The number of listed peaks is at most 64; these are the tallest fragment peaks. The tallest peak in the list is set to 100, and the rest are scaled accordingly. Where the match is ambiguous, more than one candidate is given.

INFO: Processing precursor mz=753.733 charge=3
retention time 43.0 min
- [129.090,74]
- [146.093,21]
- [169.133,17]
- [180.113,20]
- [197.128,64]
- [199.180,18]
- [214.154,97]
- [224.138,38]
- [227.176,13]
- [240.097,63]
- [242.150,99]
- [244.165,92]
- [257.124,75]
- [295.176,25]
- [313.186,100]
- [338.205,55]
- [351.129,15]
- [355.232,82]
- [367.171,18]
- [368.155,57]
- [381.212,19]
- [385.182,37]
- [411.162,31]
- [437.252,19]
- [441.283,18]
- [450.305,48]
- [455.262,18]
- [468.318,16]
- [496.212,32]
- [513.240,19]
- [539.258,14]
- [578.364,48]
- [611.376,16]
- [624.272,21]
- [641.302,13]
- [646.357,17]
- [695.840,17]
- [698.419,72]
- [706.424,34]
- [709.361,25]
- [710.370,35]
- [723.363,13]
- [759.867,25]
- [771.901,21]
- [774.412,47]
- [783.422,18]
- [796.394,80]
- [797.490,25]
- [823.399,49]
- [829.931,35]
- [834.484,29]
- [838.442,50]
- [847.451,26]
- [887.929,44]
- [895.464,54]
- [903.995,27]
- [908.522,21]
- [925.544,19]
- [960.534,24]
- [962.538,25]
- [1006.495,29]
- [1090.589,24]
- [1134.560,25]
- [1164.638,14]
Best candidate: QLLLQQQQQQQVSGLKS[+79.9663]PK - firm, 99%
Molecular formula: C94H164N29O33P | Calculated mass: 2258.1784 Da | Explained intensity: 67% | Protein: Forkhead box protein P1 (FOXP1, Q9H334) | Taxon: Homo sapiens
Annotation: 199.18 internal LL-CO, 214.15 a2, 224.14 b2-H2O, 227.18 internal LL, 242.15 b2, 244.17 y2, 257.12 internal QQ, 313.19 y3-H3PO4, 338.21 b3-NH3, 355.23 b3, 385.18 internal QQQ, 411.16 y3, 441.28 y4-H3PO4, 450.31 b4-H2O, 468.32 b4, 513.24 internal QQQQ, 539.26 y4, 578.36 b5-H2O, 695.84 y12-NH3++, 698.42 y7-H3PO4, 706.42 b6-H2O, 709.36 y6, 759.87 y13-NH3++, 783.42 y14-H3PO4++, 796.39 y7, 797.49 y8-H3PO4, 823.40 y14-H2O++, 834.48 b7-H2O, 847.45 y15-H3PO4++, 887.93 y15-NH3++, 895.46 y8, 904.00 y16-H3PO4++, 925.54 y9-H3PO4, 960.53 y17-H3PO4++, 962.54 b8-H2O, 1006.50 y9-NH3, 1090.59 b9-H2O, 1134.56 y10-NH3

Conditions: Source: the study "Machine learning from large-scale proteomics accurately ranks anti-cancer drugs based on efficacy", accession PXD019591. Organism of origin: Homo sapiens. Sample details: material: cancer cell line. Proteolysis: trypsin. Instrument = Q Exactive Plus.